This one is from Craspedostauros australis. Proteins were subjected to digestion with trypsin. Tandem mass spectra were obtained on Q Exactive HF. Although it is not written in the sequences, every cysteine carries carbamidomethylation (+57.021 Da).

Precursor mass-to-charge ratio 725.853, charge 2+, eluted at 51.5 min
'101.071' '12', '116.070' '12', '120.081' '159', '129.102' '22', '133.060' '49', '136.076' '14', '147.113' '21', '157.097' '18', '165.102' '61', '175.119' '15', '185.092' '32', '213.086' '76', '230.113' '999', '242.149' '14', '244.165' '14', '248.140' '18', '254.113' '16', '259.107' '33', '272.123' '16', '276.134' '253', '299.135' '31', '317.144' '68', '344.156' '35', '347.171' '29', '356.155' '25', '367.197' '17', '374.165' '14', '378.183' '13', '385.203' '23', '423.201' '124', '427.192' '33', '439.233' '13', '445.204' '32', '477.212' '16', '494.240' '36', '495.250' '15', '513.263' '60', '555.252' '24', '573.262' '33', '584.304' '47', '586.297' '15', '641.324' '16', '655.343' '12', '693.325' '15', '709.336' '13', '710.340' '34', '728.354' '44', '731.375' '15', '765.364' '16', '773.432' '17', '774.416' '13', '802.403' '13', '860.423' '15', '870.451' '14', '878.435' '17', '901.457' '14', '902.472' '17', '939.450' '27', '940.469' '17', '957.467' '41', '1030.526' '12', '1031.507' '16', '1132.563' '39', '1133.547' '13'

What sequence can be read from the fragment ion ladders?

For the precursor at m/z 725.853 in charge state 2+, the neutral mass is 1449.691 Da.

y ladder, starting at 19.018 for water plus a proton, read from the C-terminus:
y1 133.060: +114.042 = N
y2 230.113: +97.053 = P
y3 317.144: +87.031 = S
y4 374.165: +57.021 = G
y5 445.204: +71.039 = A
y6 573.262: +128.058 = Q
y 957.467: +384.205 = a gap that this step does not resolve
How far from the last y ion to MH+? 493.23 = a gap that this step does not resolve

b ladder as read from the N-terminus, with a proton (1.007) as the base:
b2 276.134: +275.127 = perhaps F + Q, or K + M(+15.99) (order unknown)
b3 423.201: +147.067 = F
b4 494.240: +71.039 = A
b 765.364: +271.124 = perhaps D + R (order unknown)
b 878.435: +113.071 = L/I

Sequence with mass gaps: (275.127 Da)FA(271.124 Da)LQAGSPN. L stands for leucine or isoleucine, which have the same mass.

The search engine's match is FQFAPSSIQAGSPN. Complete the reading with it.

275.127: FQ, 275.127 by calculation
271.124: PSS, 271.117 by calculation
Whole peptide: calculated 1449.689 Da, measured 1449.691.

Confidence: near certain, 99%
Peak labels:
m/z 101.071: immonium Q
m/z 120.081: immonium F
m/z 133.060: y1
m/z 157.097: int. PS-CO
m/z 185.092: int. PS
m/z 213.086: y2-NH3
m/z 230.113: y2
m/z 242.149: int. IQ
m/z 248.140: a2
m/z 254.113: int. PSS-H2O
m/z 259.107: b2-NH3
m/z 272.123: int. PSS
m/z 276.134: b2
m/z 299.135: y3-H2O
m/z 317.144: y3
m/z 344.156: int. QAGS
m/z 347.171: int. QFA
m/z 356.155: y4-H2O
m/z 374.165: y4
m/z 423.201: b3
m/z 427.192: y5-H2O
m/z 445.204: y5
m/z 477.212: b4-NH3
m/z 494.240: b4
m/z 513.263: int. PSSIQ
m/z 555.252: y6-H2O
m/z 573.262: y6
m/z 584.304: int. PSSIQA
m/z 765.364: b7
m/z 878.435: b8
m/z 939.450: y10-H2O
m/z 957.467: y10